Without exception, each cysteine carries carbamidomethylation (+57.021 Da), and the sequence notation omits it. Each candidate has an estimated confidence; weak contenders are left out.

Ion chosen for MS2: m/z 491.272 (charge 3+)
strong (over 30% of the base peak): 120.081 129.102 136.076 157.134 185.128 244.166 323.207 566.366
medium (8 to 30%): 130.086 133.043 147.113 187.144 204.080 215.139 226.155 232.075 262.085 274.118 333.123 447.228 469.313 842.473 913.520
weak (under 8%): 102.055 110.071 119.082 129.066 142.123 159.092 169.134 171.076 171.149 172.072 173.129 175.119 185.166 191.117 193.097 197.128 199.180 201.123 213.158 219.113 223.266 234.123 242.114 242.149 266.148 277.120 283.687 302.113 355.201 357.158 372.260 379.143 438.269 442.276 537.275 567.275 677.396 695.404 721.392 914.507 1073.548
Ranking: {"AILTCAFEPPKPK": "firm"}
PTMs: only the fixed ones
Calculated mass: 1470.7905 Da
Intensity explained: 77%
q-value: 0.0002
Measured neutral mass: 1470.794 Da
Termini: one end was not made by the enzyme
Peak labels: imm E (102.055) | imm F (120.081) | y1-H2O (129.102) | y1-NH3 (130.086) | imm C(cam) (133.043) | y1 (147.113) | a2 (157.134) | b2 (185.128) | int(LT-CO) (187.144) | int(AF-CO) (191.117) | int(LT-H2O) (197.128) | int(CA-CO) (204.080) | int(LT) (215.139) | int(AF) (219.113) | y2-H2O (226.155) | int(CA) (232.075) | y2 (244.166) | int(TC) (262.085) | int(FE) (277.120) | y5^2+ (283.687) | int(PPK) (323.207) | int(TCA) (333.123) | y3 (372.260) | int(CAF) (379.143) | y4 (469.313) | y9^2+ (537.275) | y5 (566.366) | y6-H2O (677.396) | y6 (695.404) | y7 (842.473) | y8 (913.520) | y9 (1073.548)

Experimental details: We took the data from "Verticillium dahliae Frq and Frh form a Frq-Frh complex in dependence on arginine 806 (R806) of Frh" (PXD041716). Taxonomy: Verticillium dahliae JR2. Digestion enzyme: trypsin. Data acquired on Q Exactive HF. The software merged each recognised isotope cluster into one peak at charge 1.